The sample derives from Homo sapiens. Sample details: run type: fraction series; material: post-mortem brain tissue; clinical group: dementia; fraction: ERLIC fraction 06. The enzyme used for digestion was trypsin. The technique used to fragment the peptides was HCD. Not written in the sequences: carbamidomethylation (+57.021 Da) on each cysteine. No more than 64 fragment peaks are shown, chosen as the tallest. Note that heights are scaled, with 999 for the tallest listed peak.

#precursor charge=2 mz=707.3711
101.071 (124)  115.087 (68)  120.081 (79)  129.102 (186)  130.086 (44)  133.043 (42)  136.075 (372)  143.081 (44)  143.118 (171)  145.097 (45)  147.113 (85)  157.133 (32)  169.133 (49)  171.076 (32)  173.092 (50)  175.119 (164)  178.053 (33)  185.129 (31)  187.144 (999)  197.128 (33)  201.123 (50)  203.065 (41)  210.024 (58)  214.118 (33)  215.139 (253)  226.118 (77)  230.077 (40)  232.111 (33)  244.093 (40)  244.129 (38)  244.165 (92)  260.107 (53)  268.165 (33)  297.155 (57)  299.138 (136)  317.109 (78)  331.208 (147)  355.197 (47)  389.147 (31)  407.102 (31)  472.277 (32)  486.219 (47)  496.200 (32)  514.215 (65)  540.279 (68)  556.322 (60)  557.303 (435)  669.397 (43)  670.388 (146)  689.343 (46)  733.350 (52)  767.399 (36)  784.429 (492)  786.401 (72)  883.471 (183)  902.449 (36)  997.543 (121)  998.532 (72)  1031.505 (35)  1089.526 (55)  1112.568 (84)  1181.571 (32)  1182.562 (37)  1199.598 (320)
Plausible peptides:
#1 TLSDNVNLPQ[Deamidated]GVR (prob. 99%)
Modified residues: deamidation on Q10
Formula: C59H100N18O22
Theoretical neutral mass: 1412.7260 Da
Intensity explained: 55%
Organism: Homo sapiens
Precursor neutral mass: 1412.728 Da
Residues the ladder does not order: T1-L2, N5-V6, P9-Q10, G11-V12
Assignments:
101.071 (124)(?)  115.087 (68)(?)  120.081 (79)(?)  129.102 (186)(?)  130.086 (44)(?)  133.043 (42)(?)  136.075 (372)(?)  143.081 (44)(?)  143.118 (171)(?)  145.097 (45)(?)  147.113 (85)(?)  157.133 (32)(?)  169.133 (49)(?)  171.076 (32)(?)  173.092 (50)(?)  175.119 (164)(y1)  178.053 (33)(?)  185.129 (31)(?)  187.144 (999)(a2)  197.128 (33)(b2-H2O)  201.123 (50)(int LS)  203.065 (41)(int SD)  210.024 (58)(?)  214.118 (33)(int NV)  215.139 (253)(b2)  226.118 (77)(?)  230.077 (40)(int DN)  232.111 (33)(?)  244.093 (40)(?)  244.129 (38)(?)  244.165 (92)(?)  260.107 (53)(?)  268.165 (33)(?)  297.155 (57)(?)  299.138 (136)(?)  317.109 (78)(int SDN)  331.208 (147)(y3)  355.197 (47)(?)  389.147 (31)(?)  407.102 (31)(?)  472.277 (32)(?)  486.219 (47)(?)  496.200 (32)(?)  514.215 (65)(b5-NH3)  540.279 (68)(y5-NH3)  556.322 (60)(?)  557.303 (435)(y5)  669.397 (43)(?)  670.388 (146)(y6)  689.343 (46)(?)  733.350 (52)(?)  767.399 (36)(y7-NH3)  784.429 (492)(y7)  786.401 (72)(?)  883.471 (183)(?)  902.449 (36)(?)  997.543 (121)(y9)  998.532 (72)(?)  1031.505 (35)(?)  1089.526 (55)(?)  1112.568 (84)(y10)  1181.571 (32)(?)  1182.562 (37)(y11-NH3)  1199.598 (320)(y11)